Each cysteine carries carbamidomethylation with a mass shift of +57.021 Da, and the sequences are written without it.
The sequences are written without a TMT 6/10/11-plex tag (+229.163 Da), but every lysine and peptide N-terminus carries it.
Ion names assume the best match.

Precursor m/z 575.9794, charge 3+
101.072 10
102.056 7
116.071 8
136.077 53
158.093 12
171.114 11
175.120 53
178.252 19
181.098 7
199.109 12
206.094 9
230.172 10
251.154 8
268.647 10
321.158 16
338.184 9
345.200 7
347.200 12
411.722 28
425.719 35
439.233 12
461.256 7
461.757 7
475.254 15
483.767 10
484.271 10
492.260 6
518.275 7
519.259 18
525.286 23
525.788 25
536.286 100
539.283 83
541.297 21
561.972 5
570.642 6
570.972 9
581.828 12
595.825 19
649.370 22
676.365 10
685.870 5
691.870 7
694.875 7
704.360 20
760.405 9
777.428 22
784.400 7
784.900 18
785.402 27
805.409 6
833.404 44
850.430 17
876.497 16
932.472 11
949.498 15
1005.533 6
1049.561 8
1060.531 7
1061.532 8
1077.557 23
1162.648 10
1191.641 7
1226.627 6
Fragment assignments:
175.120	y1 +R
338.184	y2 +Y
439.233	y3 +T
536.286	y4 +P
268.647	y4²⁺
649.370	y5 +I
777.428	y6 +Q
876.497	y7 +V
1005.533	y8 +E
345.200	b1 +D
251.154	b2²⁺ +R
850.430	b5 +GYE
425.719	b5²⁺
949.498	b6 +V
475.254	b6²⁺
1077.557	b7 +Q
539.283	b7²⁺
595.825	b8²⁺ +I
694.875	b10²⁺ +PT
158.093	y1-NH3
321.158	y2-NH3
518.275	y4-H2O
519.259	y4-NH3
760.405	y6-NH3
484.271	b2-NH3
541.297	b3-NH3
704.360	b4-NH3
833.404	b5-NH3
932.472	b6-NH3
1060.531	b7-NH3
685.870	b10-H2O²⁺
1049.561	a7
171.114	int PT-CO
181.098	int PT-H2O
199.109	int PT
101.072	immonium Q
102.056	immonium E
136.077	immonium Y
230.172	tag ion
1061.532	b7-NH3 13C
Ranked matches: {"DRGYEVQIPTYR": "99%"}
Formula: C74[13C]4H121N20[15N]O23
Calculated monoisotopic mass: 1724.9049 Da
Mass error: +6.7 ppm
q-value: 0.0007
Taxon: Desulfitobacterium hafniense
Precursor neutral mass: 1724.916 Da
Order not fixed by the main ion series: G3-Y4

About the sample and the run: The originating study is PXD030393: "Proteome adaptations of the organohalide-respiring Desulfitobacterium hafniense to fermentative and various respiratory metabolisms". The biological material was derived from Desulfitobacterium hafniense DCB-2. The sample: strain: DCB-2; material: cells; extract: OFF-Gel peptide fraction; fraction: 08. Digestion enzyme: trypsin. Fragmentation by HCD; spectra measured on Orbitrap Fusion Lumos.